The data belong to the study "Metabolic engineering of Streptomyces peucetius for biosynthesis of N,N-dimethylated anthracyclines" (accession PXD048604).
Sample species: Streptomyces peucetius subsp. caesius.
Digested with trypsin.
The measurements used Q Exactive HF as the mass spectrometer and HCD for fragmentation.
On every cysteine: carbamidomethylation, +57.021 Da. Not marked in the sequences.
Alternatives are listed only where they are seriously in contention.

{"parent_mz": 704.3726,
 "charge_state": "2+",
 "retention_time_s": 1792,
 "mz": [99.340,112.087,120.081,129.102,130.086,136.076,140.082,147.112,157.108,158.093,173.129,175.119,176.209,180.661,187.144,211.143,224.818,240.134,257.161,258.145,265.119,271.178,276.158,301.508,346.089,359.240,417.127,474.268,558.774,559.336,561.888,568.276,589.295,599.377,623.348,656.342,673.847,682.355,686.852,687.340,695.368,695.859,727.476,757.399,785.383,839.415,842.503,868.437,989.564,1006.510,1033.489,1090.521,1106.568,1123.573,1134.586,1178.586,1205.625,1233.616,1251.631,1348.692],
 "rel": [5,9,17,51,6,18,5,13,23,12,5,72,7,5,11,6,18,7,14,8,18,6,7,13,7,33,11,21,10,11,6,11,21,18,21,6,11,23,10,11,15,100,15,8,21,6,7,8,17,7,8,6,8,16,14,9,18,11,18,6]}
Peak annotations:
175.119,y1
623.348,y5
839.415,y7
1123.573,y11
1251.631,y12
656.342,b7
785.383,b8
1033.489,b10
1233.616,b12
157.108,y1-H2O
158.093,y1-NH3
257.161,y2-NH3
1106.568,y11-NH3
276.158,b6-H2O^2
868.437,b9-H2O
558.774,b11-H2O^2
1205.625,a12
695.368,parent-H2O^2
695.859,parent-NH3^2
112.087,imm R-NH3
120.081,imm F
Potential peptides:
1) RQGAGVSETFTVR | 0.99
Mods: none | Precursor mass error: +2.9 ppm | Explained intensity: 46% | Taxon: Streptomyces peucetius